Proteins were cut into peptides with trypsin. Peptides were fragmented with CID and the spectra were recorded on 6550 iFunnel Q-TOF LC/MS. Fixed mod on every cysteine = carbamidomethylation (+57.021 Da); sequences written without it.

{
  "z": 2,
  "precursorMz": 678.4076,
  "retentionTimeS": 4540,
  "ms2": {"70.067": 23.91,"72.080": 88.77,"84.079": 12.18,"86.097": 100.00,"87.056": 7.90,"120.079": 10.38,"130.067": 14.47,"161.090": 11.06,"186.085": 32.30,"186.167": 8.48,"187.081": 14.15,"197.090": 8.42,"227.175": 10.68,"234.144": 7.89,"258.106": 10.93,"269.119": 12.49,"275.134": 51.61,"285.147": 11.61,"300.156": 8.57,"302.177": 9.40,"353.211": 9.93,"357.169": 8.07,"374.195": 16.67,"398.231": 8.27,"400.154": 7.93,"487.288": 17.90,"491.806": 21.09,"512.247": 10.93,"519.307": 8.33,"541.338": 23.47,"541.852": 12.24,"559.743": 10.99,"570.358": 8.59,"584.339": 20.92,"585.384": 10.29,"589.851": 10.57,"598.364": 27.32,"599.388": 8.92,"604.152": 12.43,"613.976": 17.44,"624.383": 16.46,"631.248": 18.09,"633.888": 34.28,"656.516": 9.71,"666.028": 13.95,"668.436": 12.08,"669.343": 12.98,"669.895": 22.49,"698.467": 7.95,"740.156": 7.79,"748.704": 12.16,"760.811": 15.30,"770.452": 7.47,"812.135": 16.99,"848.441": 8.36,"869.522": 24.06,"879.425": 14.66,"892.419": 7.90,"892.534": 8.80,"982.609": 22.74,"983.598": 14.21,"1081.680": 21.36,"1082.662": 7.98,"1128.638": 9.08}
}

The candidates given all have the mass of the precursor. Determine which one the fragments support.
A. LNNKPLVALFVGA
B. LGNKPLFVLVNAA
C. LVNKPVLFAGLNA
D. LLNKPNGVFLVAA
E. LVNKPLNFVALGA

B, i.e. LGNKPLFVLVNAA. In terms of matched b and y ions, the counts are 1 for A, 11 for B, 3 for C, 4 for D and 1 for E.

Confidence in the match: 99%
Matched peaks:
| m/z | ion |
|---|---|
| 70.07 | imm. P |
| 72.08 | imm. V |
| 84.08 | imm. K-NH3 |
| 86.10 | imm. L/I |
| 87.06 | imm. N |
| 120.08 | imm. F |
| 161.09 | y2 |
| 186.09 | internal NA |
| 258.11 | y3-NH3 |
| 275.13 | y3 |
| 487.29 | y5 |
| 491.81 | b9 2+ |
| 541.34 | b10 2+ |
| 589.85 | b11-NH3 2+ |
| 598.36 | b11 2+ |
| 633.89 | b12 2+ |
| 669.90 | p-NH3 2+ |
| 770.45 | b7 |
| 869.52 | b8 |
| 982.61 | b9 |
| 1081.68 | b10 |